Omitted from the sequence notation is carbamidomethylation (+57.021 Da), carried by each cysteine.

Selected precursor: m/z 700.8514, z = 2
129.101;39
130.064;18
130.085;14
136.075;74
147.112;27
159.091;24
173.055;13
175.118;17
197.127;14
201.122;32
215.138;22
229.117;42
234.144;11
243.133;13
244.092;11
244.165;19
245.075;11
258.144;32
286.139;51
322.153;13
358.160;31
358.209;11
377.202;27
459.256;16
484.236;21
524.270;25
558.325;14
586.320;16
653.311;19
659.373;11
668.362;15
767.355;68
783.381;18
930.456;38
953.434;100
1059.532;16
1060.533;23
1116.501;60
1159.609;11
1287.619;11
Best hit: IDEIFDAISYSK
Reliability: 99%
Chemical formula: C64H97N13O22
Calculated mass: 1399.6871 Da
Error: +0.8 ppm
Explained intensity: 36%
Cleavages seen: 9 of 11
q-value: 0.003
Precursor neutral mass: 1399.688 Da
Specificity: one end was not made by the enzyme
Marked peaks: Imm-Y 136.075; b2 229.117; y1-H2O 129.101; y8 930.456; a2 201.122; b3 358.160; y1 147.112; y4 484.236; y7 783.381; y6 668.362; y1-NH3 130.085; y2 234.144; y11 1287.619

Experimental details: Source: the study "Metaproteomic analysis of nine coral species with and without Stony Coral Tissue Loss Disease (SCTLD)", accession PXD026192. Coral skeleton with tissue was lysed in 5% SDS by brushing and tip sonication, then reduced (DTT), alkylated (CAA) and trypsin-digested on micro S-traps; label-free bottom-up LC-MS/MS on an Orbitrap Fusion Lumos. The sample: organism: Dichocoenia stokesii; material: coral nubbin (tissue with skeleton). Digestion was done with trypsin. Which instrument? Orbitrap Fusion Lumos.